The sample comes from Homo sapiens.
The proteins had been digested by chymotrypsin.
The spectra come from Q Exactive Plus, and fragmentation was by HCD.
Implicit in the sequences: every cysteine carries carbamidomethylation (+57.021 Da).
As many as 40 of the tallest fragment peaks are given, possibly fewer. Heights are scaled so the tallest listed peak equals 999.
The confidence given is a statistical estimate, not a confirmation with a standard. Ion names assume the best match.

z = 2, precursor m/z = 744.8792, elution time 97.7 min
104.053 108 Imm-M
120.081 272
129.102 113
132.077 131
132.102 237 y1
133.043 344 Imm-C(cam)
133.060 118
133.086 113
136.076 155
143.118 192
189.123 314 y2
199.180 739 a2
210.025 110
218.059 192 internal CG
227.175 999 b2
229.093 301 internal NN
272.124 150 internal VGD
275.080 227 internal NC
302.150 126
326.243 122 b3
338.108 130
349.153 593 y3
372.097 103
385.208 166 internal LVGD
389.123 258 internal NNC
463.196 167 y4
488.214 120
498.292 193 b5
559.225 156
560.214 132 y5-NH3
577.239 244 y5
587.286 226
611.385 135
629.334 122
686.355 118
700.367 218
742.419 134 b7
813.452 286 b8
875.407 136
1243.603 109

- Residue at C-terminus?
  Residue: leucine or isoleucine (L/I).

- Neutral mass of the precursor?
  Neutral mass = 2 × (m/z − 1.00728) = 1487.744 Da.

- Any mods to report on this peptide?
  No, none.

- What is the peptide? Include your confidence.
  LLVGDLMAVNNCGL (99%)